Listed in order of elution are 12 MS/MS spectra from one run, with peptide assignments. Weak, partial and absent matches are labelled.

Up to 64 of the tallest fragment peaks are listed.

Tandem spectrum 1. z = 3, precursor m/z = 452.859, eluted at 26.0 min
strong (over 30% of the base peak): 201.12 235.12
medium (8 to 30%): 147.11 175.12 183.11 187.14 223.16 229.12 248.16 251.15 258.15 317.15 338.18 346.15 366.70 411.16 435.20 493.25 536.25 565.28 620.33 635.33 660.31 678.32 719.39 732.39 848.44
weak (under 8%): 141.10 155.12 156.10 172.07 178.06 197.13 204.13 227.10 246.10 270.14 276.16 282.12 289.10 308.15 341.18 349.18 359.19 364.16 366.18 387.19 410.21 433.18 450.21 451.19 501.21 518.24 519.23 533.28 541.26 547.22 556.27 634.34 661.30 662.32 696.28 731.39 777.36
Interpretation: HPESN[Ammonia-loss]LC[Carbamidomethyl]C[Carbamidomethyl]QTK
How sure: weak
Next best: HPESNLC[Carbamidomethyl]C[Carbamidomethyl]Q[Ammonia-loss]TK (very weak)
What each peak is (top candidate):
* 147.11 = y1
* 235.12 = b2
* 248.16 = y2
* 346.15 = b3-H2O
* 359.19 = y3-NH3
* 364.16 = b3
* 433.18 = b4-H2O
* 451.19 = b4
* 518.24 = y4-H2O
* 519.23 = y4-NH3
* 536.25 = y4
* 661.30 = b6
* 696.28 = y5

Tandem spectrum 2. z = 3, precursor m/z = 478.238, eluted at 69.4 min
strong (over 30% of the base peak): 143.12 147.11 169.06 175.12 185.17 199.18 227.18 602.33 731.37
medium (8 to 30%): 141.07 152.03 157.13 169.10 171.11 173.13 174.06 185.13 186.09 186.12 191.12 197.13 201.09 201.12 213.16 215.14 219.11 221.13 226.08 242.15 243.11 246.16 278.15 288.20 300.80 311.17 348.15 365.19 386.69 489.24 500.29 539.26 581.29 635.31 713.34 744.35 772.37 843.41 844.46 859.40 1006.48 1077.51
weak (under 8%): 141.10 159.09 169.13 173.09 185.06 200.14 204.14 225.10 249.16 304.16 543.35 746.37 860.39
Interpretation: GQGIAFSHGNVW[Dioxidation]K
How sure: strong
What each peak is:
* 147.11 = y1
* 159.09 = imm. W
* 169.06 = b2-NH3
* 186.09 = b2
* 225.10 = b3-H2O
* 226.08 = b3-NH3
* 242.15 = int GIA
* 243.11 = b3
* 348.15 = y2-NH3
* 365.19 = y2
* 386.69 = y6++
* 539.26 = y9++
* 635.31 = y5
* 772.37 = y6
* 859.40 = y7
* 1006.48 = y8
* 1077.51 = y9

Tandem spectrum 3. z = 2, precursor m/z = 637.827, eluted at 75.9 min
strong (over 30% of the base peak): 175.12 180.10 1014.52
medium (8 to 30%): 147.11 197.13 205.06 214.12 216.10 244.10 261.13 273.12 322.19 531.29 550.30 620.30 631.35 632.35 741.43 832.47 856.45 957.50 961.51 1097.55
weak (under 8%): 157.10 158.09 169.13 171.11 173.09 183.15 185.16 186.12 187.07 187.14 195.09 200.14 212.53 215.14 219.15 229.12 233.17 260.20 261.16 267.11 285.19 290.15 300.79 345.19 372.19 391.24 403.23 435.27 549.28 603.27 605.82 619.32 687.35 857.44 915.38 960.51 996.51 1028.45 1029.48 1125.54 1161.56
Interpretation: IM[Oxidation]GTS[Formyl]PLQIDR
How sure: strong
What each peak is:
* 158.09 = y1-NH3
* 175.12 = y1
* 197.13 = b2-CH4SO
* 261.13 = b2
* 273.12 = y2-NH3
* 290.15 = y2
* 403.23 = y3
* 531.29 = y4
* 741.43 = y6
* 856.45 = y7
* 957.50 = y8
* 996.51 = y9-H2O
* 1014.52 = y9
* 1097.55 = y10-CH4SO
* 1161.56 = y10

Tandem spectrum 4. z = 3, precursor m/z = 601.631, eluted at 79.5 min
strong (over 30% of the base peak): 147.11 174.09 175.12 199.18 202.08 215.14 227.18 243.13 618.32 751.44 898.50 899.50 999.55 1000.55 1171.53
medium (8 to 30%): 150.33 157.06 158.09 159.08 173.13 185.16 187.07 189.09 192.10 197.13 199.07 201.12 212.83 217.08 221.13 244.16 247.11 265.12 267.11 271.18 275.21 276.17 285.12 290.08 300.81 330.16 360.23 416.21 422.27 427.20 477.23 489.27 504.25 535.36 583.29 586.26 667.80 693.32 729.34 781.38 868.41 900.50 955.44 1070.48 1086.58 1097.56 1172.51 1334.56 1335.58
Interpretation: LLLEYTDSSYEEK[Carbamidomethyl]R
How sure: moderate
What each peak is:
* 158.09 = y1-NH3
* 175.12 = y1
* 199.18 = a2
* 227.18 = b2
* 360.23 = y2
* 489.27 = y3
* 586.26 = y9++
* 618.32 = y4
* 667.80 = y10++
* 781.38 = y5
* 868.41 = y6
* 955.44 = y7
* 1070.48 = y8
* 1171.53 = y9

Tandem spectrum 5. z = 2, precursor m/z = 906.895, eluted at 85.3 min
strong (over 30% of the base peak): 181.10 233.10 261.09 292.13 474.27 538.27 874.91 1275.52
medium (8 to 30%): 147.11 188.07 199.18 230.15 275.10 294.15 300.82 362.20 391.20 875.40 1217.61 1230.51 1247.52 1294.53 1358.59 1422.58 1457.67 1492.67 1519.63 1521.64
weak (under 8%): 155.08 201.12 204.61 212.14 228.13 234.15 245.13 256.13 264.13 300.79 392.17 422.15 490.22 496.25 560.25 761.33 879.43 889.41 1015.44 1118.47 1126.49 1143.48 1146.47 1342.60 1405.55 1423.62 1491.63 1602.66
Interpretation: YQVQSQENFEPFM[Oxidation]K and a sodium ion in place of a proton (+21.982 Da), position not fixed by the fragments
How sure: strong
What each peak is:
* 147.11 = y1
* 228.13 = int QV
* 230.15 = y2-CH4SO
* 245.13 = int PF
* 264.13 = a2
* 275.10 = b2-NH3
* 292.13 = b2
* 294.15 = y2
* 391.20 = b3
* 474.27 = y4-CH4SO
* 538.27 = y4
* 761.33 = y12++
* 1015.44 = y8-CH4SO
* 1146.47 = b9
* 1247.52 = a10
* 1275.52 = b10
* 1294.53 = y10
* 1358.59 = y11-CH4SO
* 1405.55 = y11-NH3
* 1422.58 = y11
* 1457.67 = y12-CH4SO
* 1491.63 = a12
* 1519.63 = b12
* 1521.64 = y12

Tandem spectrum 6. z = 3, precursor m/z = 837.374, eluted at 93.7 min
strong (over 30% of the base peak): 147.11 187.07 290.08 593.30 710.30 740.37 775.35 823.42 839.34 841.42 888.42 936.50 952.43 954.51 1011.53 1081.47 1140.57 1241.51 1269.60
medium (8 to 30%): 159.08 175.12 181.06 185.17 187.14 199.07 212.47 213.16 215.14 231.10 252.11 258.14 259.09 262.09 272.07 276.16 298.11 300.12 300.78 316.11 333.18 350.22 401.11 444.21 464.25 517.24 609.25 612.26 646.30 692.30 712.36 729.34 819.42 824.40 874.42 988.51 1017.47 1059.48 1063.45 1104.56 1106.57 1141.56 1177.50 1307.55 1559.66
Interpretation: VIHNEFTLGEEC[Carbamidomethyl]ELETM[Oxidation]T[Formyl]GEK
How sure: strong
What each peak is:
* 147.11 = y1
* 159.08 = int GE-CO
* 185.17 = a2
* 187.07 = int GE
* 187.14 = int TL-CO
* 213.16 = b2
* 215.14 = int TL
* 231.10 = int ET
* 252.11 = int HN
* 258.14 = y2-H2O
* 259.09 = int EE
* 262.09 = int EC[Carbamidomethyl]-CO
* 272.07 = int EC[Carbamidomethyl]-H2O
* 276.16 = y2
* 290.08 = int EC[Carbamidomethyl]
* 316.11 = int GEE
* 333.18 = y3
* 350.22 = b3
* 444.21 = y4-H2O
* 464.25 = b4
* 593.30 = b5
* 609.25 = y5
* 612.26 = y10-H2O++
* 646.30 = y6-CH4SO
* 692.30 = y6-H2O
* 710.30 = y6
* 740.37 = b6
* 775.35 = y7-CH4SO
* 823.42 = b7-H2O
* 824.40 = b7-NH3
* 839.34 = y7
* 841.42 = b7
* 936.50 = b8-H2O
* 952.43 = y8
* 954.51 = b8
* 1011.53 = b9
* 1017.47 = y9-CH4SO
* 1063.45 = y9-H2O
* 1081.47 = y9
* 1140.57 = b10
* 1177.50 = y10-CH4SO
* 1241.51 = y10
* 1269.60 = b11

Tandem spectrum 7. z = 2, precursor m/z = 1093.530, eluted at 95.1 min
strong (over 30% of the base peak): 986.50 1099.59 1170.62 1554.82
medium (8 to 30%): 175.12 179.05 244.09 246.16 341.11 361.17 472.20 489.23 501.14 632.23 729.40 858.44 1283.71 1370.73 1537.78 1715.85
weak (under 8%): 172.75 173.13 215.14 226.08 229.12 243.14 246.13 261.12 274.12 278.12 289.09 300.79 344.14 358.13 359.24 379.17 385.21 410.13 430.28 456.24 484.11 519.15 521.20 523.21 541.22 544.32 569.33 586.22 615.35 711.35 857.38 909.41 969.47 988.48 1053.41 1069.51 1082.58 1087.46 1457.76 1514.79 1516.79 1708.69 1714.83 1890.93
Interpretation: [Formyl]-ISDQC[Carbamidomethyl]PSSLAIQENANALAR
How sure: weak
Next best: IS[Formyl]DQC[Carbamidomethyl]PSSLAIQENANALAR (very weak)
What each peak is (top candidate):
* 175.12 = y1
* 229.12 = b2
* 244.09 = int DQ
* 246.16 = y2
* 289.09 = int QC[Carbamidomethyl]
* 344.14 = b3
* 359.24 = y3
* 385.21 = int PSSL
* 430.28 = y4
* 456.24 = int PSSLA
* 472.20 = b4
* 544.32 = y5
* 569.33 = int PSSLAI
* 615.35 = y6
* 632.23 = b5
* 729.40 = y7
* 858.44 = y8
* 969.47 = y9-NH3
* 986.50 = y9
* 1087.46 = b10
* 1099.59 = y10
* 1170.62 = y11
* 1283.71 = y12
* 1370.73 = y13
* 1457.76 = y14
* 1537.78 = y15-NH3
* 1554.82 = y15
* 1714.83 = y16
* 1715.85 = y16 isotope

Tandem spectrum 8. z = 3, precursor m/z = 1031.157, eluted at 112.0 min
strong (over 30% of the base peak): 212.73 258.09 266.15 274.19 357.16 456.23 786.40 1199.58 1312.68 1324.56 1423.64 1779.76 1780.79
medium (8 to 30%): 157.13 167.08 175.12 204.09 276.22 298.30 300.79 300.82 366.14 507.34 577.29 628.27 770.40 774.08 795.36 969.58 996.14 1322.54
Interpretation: ALNDLKDQTEAIPC[Carbamidomethyl]VVGDEEVW[Dioxidation]TSDVR
How sure: weak
What each peak is:
* 157.13 = a2
* 175.12 = y1
* 258.09 = int PC[Carbamidomethyl]
* 274.19 = y2
* 357.16 = int PC[Carbamidomethyl]V
* 456.23 = int PC[Carbamidomethyl]VV
* 577.29 = y5
* 628.27 = int PC[Carbamidomethyl]VVGD
* 770.40 = b7
* 795.36 = y6
* 1199.58 = b11
* 1312.68 = b12
* 1324.56 = y11
* 1423.64 = y12
* 1779.76 = y15

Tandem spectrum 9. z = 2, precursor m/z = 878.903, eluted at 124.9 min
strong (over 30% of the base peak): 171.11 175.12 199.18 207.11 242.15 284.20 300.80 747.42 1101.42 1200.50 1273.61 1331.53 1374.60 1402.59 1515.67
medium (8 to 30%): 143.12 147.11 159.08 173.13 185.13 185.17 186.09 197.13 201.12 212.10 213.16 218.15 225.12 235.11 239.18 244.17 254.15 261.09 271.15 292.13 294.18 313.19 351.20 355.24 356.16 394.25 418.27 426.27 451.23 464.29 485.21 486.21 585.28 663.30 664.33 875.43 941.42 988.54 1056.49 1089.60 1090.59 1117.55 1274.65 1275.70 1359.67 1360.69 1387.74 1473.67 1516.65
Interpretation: LQLAMVC[Carbamidomethyl]YS[Formyl]PDFER
How sure: strong
What each peak is:
* 175.12 = y1
* 225.12 = b2-NH3
* 242.15 = b2
* 313.19 = int QLA
* 355.24 = b3
* 426.27 = b4
* 451.23 = y3
* 663.30 = y5
* 941.42 = y7
* 1101.42 = y8
* 1200.50 = y9
* 1331.53 = y10
* 1402.59 = y11
* 1515.67 = y12

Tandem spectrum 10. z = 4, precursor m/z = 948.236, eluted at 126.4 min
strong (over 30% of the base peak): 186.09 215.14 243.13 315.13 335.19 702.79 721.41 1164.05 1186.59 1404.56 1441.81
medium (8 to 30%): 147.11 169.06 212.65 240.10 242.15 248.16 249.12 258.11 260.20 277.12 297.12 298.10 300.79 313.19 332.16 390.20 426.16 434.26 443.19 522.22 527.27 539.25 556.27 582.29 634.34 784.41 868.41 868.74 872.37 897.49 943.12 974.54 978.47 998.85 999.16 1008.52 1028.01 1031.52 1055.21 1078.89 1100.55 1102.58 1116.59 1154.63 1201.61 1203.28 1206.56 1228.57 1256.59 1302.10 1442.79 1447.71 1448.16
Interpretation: ANEQLAAVVAETQKN[Deamidated]GTISVVLGGDHSMAIGSISGHAR
How sure: moderate
Next best: ANEQLAAVVAETQKNGTISVVLGGDHSMAIGSISGHAR isolated at M+1 (very weak); ANEQLAAVVAETQ[Deamidated]KNGTISVVLGGDHSMAIGSISGHAR (very weak)
What each peak is (top candidate):
* 169.06 = b2-NH3
* 186.09 = b2
* 242.15 = int AAV
* 243.13 = y7+++
* 297.12 = b3-H2O
* 298.10 = b3-NH3
* 313.19 = int QLA
* 315.13 = b3
* 426.16 = b4-NH3
* 443.19 = b4
* 527.27 = y5
* 539.25 = b5-NH3
* 556.27 = b5
* 784.41 = y8
* 897.49 = y9
* 1055.21 = y32+++
* 1078.89 = y33+++
* 1116.59 = y34+++
* 1186.59 = y12

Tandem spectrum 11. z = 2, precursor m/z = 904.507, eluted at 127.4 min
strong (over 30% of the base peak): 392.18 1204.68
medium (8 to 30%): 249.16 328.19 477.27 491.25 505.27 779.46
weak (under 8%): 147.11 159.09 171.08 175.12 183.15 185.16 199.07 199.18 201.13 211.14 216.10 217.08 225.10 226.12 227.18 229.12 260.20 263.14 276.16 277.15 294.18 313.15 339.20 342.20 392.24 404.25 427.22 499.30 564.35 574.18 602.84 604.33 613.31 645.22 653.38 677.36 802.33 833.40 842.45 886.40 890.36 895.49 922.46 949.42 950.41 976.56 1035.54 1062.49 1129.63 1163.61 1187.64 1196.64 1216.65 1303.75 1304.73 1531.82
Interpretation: YIDLVPTNLPH[Carbamidomethyl]LVTR
How sure: moderate
What each peak is:
* 175.12 = y1
* 183.15 = int LP-CO
* 201.13 = int VT
* 211.14 = int LP
* 216.10 = int TN
* 229.12 = int ID
* 249.16 = a2
* 276.16 = y2
* 277.15 = b2
* 313.15 = int PTN
* 328.19 = int DLV
* 342.20 = int IDL
* 392.18 = b3
* 477.27 = a4
* 505.27 = b4
* 602.84 = y10++
* 604.33 = b5
* 779.46 = y6
* 1187.64 = y10-NH3
* 1204.68 = y10
* 1303.75 = y11

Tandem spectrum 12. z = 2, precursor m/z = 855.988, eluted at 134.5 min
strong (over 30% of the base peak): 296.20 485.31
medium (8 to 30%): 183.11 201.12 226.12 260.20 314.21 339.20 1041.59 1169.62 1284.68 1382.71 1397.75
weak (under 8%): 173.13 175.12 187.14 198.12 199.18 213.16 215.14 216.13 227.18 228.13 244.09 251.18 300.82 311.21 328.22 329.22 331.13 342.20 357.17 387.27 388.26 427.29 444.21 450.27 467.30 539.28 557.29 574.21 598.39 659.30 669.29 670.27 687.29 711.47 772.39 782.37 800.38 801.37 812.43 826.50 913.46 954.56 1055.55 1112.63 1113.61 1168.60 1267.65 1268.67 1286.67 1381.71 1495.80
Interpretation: VTILN[Deamidated]GASQDLIPQLK
How sure: strong
What each peak is:
* 173.13 = a2
* 183.11 = b2-H2O
* 187.14 = int TI-CO
* 198.12 = int PQ-CO
* 199.18 = int IL-CO
* 201.12 = b2
* 215.14 = int TI
* 226.12 = int PQ
* 227.18 = int IL
* 244.09 = int QD
* 260.20 = y2
* 296.20 = b3-H2O
* 314.21 = b3
* 328.22 = int TIL
* 331.13 = int SQD
* 339.20 = int IPQ
* 342.20 = int ILN[Deamidated]
* 357.17 = int QDL
* 427.29 = b4
* 444.21 = int SQDL
* 467.30 = y4-H2O
* 485.31 = y4
* 598.39 = y5
* 711.47 = y6
* 826.50 = y7
* 954.56 = y8
* 1041.59 = y9
* 1112.63 = y10
* 1267.65 = y12-NH3
* 1284.68 = y12
* 1397.75 = y13

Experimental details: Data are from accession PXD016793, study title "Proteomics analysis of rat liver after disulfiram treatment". Species: Rattus norvegicus. Sample details: strain: Sprague-Dawley; material: liver; treatment: none (standard diet alone); dose: 0 mg/kg body weight; medium: standard diet; time: 12 weeks. Digestion was done with trypsin. For these measurements the instrument was Q Exactive and fragmentation was done by HCD.